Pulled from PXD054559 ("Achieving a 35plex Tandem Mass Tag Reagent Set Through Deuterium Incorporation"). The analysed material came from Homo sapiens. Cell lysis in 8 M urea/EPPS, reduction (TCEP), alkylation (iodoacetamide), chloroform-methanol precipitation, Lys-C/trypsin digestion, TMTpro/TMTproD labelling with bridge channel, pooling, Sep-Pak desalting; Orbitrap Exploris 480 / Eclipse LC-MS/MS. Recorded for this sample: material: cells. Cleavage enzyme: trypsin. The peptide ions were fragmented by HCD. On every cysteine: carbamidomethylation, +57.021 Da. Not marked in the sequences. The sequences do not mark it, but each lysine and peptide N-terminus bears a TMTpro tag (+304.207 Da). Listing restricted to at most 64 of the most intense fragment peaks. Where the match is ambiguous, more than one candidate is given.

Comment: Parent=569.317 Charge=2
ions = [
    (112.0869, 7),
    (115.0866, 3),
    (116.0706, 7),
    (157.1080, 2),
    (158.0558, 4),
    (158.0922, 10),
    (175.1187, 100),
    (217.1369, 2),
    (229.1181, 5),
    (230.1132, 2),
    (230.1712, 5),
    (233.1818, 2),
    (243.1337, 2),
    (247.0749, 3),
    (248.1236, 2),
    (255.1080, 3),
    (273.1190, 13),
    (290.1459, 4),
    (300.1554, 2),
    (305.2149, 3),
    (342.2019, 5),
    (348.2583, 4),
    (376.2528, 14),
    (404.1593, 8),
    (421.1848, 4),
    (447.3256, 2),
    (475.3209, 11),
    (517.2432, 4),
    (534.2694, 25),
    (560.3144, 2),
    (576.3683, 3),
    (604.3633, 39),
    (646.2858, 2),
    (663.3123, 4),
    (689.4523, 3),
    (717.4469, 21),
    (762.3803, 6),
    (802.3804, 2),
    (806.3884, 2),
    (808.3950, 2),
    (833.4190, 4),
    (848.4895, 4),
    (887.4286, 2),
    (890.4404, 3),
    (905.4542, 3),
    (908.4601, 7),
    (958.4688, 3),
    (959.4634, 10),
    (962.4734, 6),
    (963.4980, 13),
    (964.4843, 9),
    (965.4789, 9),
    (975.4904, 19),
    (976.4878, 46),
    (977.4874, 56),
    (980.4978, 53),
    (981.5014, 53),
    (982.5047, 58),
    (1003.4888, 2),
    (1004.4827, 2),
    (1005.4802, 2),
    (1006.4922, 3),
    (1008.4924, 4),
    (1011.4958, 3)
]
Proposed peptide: AVELMDR
Confidence in the match: 99%
Modifications: only the fixed ones
Molecular formula: C42[13C]7H85N11[15N]2O15S
Intensity explained: 43%
Measured neutral mass: 1136.619 Da
Order not shown by the fragments: none
Ions assigned: y1 = 175.1187, b3 = 604.3633, y4 = 534.2694, b4 = 717.4469, b1 = 376.2528, y2-NH3 = 273.1190, b2 = 475.3209, y1-NH3 = 158.0922, y3-NH3 = 404.1593, imm R-NH3 = 112.0869, y6 = 762.3803, internal VE = 229.1181, internal VEL = 342.2019, y5 = 663.3123, y2 = 290.1459, b5 = 848.4895, y4-NH3 = 517.2432, a1 = 348.2583, y3 = 421.1848, a3 = 576.3683, internal MD = 247.0749, a4 = 689.4523, intact tag = 305.2149, a2 = 447.3256, internal EL = 243.1337, precursor-H2O^2 = 560.3144, y1-H2O = 157.1080, y5-NH3 = 646.2858